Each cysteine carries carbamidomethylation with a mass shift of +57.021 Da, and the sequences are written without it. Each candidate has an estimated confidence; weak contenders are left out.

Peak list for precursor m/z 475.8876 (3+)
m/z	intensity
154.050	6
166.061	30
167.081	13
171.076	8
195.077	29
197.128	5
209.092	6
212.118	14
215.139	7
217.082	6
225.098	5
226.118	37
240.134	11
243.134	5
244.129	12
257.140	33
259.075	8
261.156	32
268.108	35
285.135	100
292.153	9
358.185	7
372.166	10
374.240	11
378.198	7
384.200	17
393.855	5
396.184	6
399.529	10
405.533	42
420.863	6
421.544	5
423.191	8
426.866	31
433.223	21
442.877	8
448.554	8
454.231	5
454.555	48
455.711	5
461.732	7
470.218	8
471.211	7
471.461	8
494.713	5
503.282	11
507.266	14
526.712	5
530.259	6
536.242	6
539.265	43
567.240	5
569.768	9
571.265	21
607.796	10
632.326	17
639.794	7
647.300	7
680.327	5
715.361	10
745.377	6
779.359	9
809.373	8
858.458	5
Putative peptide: FHSM(ox)KM(ox)EEINK
Estimated confidence: 0.99
Formula: C60H96N16O20S2; Calculated mass: 1424.6428 Da; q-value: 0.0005; From protein: DNA repair protein RAD50 (RAD50, Q92878); Position in protein: 1135-1145; Species: Homo sapiens; Observed mass: 1424.641 Da; Residues whose order the peaks leave open: N10-K11
Matched peaks: y2-NH3 244.129, a2 257.140, y2 261.156, b2 285.135, b3 372.166, y3 374.240, y10 3+ 426.866, y7 2+ 454.231, p-CH4SO 3+ 454.555, p-NH3 3+ 470.218, y4 503.282, b8 2+ 526.712, y9-CH4SO 2+ 539.265, y9 2+ 571.265, y10-CH4SO 2+ 607.796, y5 632.326, y10 2+ 639.794, b5 647.300, y6-CH4SO 715.361, y6 779.359

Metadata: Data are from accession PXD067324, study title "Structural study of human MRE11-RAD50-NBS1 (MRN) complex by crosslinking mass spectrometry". The material is from Homo sapiens. Conditions of this sample: material: purified recombinant MRN complex with ATM and DNA; strain: Expi293F (expression host); treatment: BS3 crosslinking with 80 bp dsDNA, ATP and ATM; extract: in-gel trypsin digest. Peptides were generated by digestion with trypsin. Data acquired on Orbitrap Exploris 480. Peaks come from MaxQuant's processed lists, in which most multiply charged fragments are given as 1+.